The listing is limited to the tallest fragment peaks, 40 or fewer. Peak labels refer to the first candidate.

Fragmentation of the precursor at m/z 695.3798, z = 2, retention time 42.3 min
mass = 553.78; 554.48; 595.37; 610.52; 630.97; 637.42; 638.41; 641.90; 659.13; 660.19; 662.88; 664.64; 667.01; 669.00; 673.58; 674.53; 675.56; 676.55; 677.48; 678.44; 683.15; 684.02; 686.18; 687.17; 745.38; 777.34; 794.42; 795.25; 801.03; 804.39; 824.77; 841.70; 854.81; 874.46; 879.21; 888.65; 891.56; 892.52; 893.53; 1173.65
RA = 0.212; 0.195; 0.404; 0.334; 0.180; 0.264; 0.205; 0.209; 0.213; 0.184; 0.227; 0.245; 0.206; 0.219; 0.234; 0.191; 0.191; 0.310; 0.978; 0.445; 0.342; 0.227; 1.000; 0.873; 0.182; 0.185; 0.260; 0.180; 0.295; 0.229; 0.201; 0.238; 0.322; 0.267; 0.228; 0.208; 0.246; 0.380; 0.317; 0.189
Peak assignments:
554.48 → y4
553.78 → y9^2
610.52 → y10^2
686.18 → parent-H2O^2
Best match: AVLHQETGFFLK
Conf.: 0.99
Other possibilities: none close
Backbone bonds with an ion: 3 of 11 | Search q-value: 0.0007 | Observed mass: 1388.745 Da | Stretches of unproven order: A1-V2, H4-G8, F9-K12

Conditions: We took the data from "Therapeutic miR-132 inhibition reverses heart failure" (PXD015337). Sample from Rattus norvegicus. Sample details: material: neonatal rat cardiomyocytes, membrane protein fraction. Cleavage enzyme: trypsin. Spectra were acquired on Orbitrap Fusion Lumos. Fragments were measured at unit resolution, so match them within 0.5 m/z.